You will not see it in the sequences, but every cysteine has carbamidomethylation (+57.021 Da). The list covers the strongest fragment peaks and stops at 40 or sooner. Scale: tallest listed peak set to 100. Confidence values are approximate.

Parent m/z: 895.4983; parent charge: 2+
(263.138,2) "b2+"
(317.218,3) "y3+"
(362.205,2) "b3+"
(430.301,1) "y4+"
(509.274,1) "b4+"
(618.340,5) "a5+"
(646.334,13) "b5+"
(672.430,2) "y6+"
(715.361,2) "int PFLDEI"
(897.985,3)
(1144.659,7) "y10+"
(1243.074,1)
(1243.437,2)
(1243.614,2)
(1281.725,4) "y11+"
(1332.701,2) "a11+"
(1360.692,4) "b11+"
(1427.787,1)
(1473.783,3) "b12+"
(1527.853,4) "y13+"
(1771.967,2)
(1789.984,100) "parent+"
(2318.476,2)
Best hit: YVVFHPFLDEILIGK
Estimated confidence: 0.99
Modified residues: none | Matched intensity: 92% | Backbone bonds with an ion: 7 of 14 | Neutral mass: 1788.982 Da | Order not fixed by the main ion series: Y1-V2, P6-D9, E10-I11, I13-K15

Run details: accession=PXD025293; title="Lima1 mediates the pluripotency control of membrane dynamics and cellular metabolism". The sample analysed here came from Mus musculus. Sample details: treatment: proximity-dependent biotinylation of Lima1 interactors; extract: anti-biotin antibody enrichment of biotinylated peptides. Protease for the digest: trypsin. These spectra were measured on timsTOF Pro. Charge deconvolution was applied to those fragments whose charge was readable.